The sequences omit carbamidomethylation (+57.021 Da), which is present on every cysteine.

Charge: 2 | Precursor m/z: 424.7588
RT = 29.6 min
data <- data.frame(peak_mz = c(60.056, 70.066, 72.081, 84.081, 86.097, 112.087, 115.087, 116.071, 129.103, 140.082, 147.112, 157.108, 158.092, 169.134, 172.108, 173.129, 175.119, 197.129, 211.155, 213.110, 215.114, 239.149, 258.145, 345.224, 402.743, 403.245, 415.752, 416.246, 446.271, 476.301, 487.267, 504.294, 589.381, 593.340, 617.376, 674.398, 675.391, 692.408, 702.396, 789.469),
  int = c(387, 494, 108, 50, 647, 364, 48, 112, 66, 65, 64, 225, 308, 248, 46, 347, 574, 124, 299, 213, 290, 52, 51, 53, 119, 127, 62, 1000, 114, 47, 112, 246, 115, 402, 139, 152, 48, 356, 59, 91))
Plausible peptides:
1. RVFTIGR, probability 0.99
Formula: C38H65N13O9 | Explained intensity: 65% | Bond coverage: 6 of 6 | Protein match: Complement component C3 (DPMN_128616, A0A9D4H4B5) | Protein positions: 284-290 | Organism: Dreissena polymorpha | Neutral mass: 847.503 Da | Order taken from the database: none
Peak identities:
| m/z | ion |
|---|---|
| 175.119 | y1 |
| 345.224 | y3 |
| 446.271 | y4 |
| 593.340 | y5 |
| 692.408 | y6 |
| 403.245 | b3 |
| 504.294 | b4 |
| 617.376 | b5 |
| 674.398 | b6 |
| 157.108 | y1-H2O |
| 158.092 | y1-NH3 |
| 215.114 | y2-NH3 |
| 239.149 | b2-NH3 |
| 487.267 | b4-NH3 |
| 476.301 | a4 |
| 589.381 | a5 |
| 415.752 | precursor-H2O^2+ |
| 416.246 | precursor-NH3^2+ |
| 72.081 | immonium V |
| 86.097 | immonium L/I |
| 112.087 | immonium R-NH3 |

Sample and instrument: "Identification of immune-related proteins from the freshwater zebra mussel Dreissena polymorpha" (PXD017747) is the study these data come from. Taxonomy: Dreissena polymorpha. Protein digestion was performed with trypsin. Source instrument: Q Exactive HF.